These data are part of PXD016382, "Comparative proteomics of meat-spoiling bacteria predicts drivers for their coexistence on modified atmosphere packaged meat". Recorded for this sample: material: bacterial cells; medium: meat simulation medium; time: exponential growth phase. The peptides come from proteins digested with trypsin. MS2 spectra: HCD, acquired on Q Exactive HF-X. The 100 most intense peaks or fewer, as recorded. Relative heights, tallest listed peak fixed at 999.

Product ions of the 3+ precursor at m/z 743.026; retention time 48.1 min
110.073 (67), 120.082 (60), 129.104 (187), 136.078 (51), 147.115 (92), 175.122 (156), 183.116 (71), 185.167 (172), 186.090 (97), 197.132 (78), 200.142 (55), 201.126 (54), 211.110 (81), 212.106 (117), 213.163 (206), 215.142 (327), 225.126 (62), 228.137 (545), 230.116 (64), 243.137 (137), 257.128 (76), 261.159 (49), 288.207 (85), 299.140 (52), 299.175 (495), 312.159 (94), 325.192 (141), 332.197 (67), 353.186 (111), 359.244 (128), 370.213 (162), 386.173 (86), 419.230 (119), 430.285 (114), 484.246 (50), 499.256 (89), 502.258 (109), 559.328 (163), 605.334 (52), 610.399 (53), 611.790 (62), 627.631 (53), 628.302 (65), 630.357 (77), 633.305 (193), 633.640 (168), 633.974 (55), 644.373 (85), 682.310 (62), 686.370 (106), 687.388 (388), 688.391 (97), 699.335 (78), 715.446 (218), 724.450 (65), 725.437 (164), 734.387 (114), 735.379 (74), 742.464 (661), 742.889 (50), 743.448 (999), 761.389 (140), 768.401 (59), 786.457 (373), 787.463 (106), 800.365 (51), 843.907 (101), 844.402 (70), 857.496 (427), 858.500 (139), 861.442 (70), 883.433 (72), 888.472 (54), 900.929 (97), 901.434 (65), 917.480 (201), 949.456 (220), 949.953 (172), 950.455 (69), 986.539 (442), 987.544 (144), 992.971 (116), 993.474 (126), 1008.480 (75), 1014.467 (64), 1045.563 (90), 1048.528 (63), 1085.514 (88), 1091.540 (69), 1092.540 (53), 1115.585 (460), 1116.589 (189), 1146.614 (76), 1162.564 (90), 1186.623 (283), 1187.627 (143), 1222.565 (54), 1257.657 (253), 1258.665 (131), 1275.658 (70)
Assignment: ELSPNSTLYHAMDYSVSAGGK
Probability: 99%
Could also be: none close
Mods: none; Matched intensity: 22%; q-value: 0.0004; Source protein: Farnesyl diphosphate synthase (CKN69_12615, A0A7Z8G3A2); Residues: 25-45; Protein's organism: Carnobacterium divergens
Ions assigned: immonium H at 110.073, y1-H2O at 129.104, immonium Y at 136.078, y1 at 147.115, a2 at 215.142, b2-H2O at 225.126, b2 at 243.137, y3 at 261.159, b3-H2O at 312.159, y4 at 332.197, y5 at 419.230, y7 at 605.334, y12^2 at 611.790, b6 at 628.302, y18^3 at 633.305, y18^3 isotope at 633.640, y18^3 2nd isotope at 633.974, y8 at 768.401, y16^2 at 843.907, y16^2 isotope at 844.402, y9 at 883.433, y17^2 at 900.929, y17^2 isotope at 901.434, y18^2 at 949.456, y18^2 isotope at 949.953, y18^2 2nd isotope at 950.455, y19^2 at 992.971, y19^2 isotope at 993.474, y10 at 1014.467, y11 at 1085.514, y12 at 1222.565
Probable second peptide in the scan: LNAAEEAVQEAAIR, 2+, precursor 742.90. Ions: y1 at 175.122, b2 at 228.137, y2 at 288.207, b3 at 299.175, y3 at 359.244, b4 at 370.213, y4 at 430.285, b5 at 499.256, y5 at 559.328, y6 at 687.388, y7 at 786.457, y8 at 857.496, y9 at 986.539, y10 at 1115.585, y11 at 1186.623, y12 at 1257.657